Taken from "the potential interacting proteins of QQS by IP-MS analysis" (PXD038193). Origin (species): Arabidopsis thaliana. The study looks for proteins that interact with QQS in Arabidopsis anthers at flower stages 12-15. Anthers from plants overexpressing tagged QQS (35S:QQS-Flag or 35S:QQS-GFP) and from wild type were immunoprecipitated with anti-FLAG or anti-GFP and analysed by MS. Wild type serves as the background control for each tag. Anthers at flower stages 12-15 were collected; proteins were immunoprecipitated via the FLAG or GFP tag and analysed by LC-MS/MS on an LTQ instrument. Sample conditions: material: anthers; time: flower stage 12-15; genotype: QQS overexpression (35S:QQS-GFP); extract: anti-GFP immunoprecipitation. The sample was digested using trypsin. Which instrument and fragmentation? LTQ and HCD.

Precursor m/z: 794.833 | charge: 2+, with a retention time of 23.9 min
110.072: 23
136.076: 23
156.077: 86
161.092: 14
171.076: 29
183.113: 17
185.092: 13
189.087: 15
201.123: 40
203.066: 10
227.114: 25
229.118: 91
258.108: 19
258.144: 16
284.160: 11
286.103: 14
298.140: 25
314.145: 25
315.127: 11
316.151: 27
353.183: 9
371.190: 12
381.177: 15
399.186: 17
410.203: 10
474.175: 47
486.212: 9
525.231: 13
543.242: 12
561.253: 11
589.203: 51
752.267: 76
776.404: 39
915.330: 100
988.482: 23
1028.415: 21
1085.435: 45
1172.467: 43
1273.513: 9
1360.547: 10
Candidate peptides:
- LDSTSGLYYDC[Carbamidomethyl]SAH [99%]
Molecular formula: C67H97N17O26S
Share of listed intensity explained: 81%
Backbone bonds with an ion: 12 of 13
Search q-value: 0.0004
Observed mass: 1587.651 Da
Peaks accounted for:
y1 156.08
y2 227.11
y3 314.15
y4 474.18
y5 589.20
y6 752.27
y7 915.33
y8 1028.42
y9 1085.44
y10 1172.47
y11 1273.51
y12 1360.55
b2 229.12
b3 316.15
b6 561.25
b3-H2O 298.14
b4-H2O 399.19
b6-H2O 543.24
a2 201.12
int. ST-CO 161.09
int. ST-H2O 171.08
int. ST 189.09
int. DS 203.07
int. SGL 258.14
imm. H 110.07
imm. Y 136.08